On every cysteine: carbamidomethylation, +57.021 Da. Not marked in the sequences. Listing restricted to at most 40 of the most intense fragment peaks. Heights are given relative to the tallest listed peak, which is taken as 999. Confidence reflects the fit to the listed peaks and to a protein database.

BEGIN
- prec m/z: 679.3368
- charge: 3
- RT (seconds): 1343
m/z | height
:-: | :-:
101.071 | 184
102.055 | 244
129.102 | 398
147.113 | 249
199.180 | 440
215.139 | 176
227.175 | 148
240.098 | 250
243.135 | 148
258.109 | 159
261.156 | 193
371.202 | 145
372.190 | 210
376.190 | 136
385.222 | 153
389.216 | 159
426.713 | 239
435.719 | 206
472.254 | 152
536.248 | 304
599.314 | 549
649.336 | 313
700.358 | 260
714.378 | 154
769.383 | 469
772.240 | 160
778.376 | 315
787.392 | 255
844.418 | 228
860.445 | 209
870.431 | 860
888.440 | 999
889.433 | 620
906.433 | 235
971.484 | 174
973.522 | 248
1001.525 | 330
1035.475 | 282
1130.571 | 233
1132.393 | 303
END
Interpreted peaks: y1 = 147.113; y2 = 261.156; y3 = 389.216; y4 = 536.248; y5 = 649.336; y6 = 778.376; y7 = 906.433; y8 = 1035.475; b3 = 385.222; b5 = 599.314; b6 = 700.358; b7 = 787.392; b8 = 888.440; b9 = 1001.525; b10 = 1130.571; y1-H2O = 129.102; y3-H2O = 371.202; y3-NH3 = 372.190; y4-CH4SO = 472.254; y6-CH4SO = 714.378; y8-CH4SO = 971.484; b7-H2O = 769.383; b8-H2O = 870.431; b8-H2O^2 = 435.719; a8 = 860.445; internal-TI = 215.139; internal-EQ-H2O = 240.098; internal-IE = 243.135; internal-EQ = 258.109; imm Q = 101.071; imm E = 102.055
Match: RLDVDTSTIEQELM[Oxidation]QNK [0.99]
Mods: oxidation on M14
Explained intensity: 78%
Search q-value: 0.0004
Protein match: DNA replication licensing factor MCM4 (MCM4, P30665)

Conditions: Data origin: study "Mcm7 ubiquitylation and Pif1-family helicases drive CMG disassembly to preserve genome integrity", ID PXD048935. In terms of species, the sample is from Saccharomyces cerevisiae. Conditions of this sample: strain: W303 background; material: cell extract immunoprecipitate; time: mid S-phase; extract: IgG immunoprecipitation, gel lane cut into 40 slices. Enzymatic digestion was performed using trypsin. The instrument in this experiment was Orbitrap Exploris 480.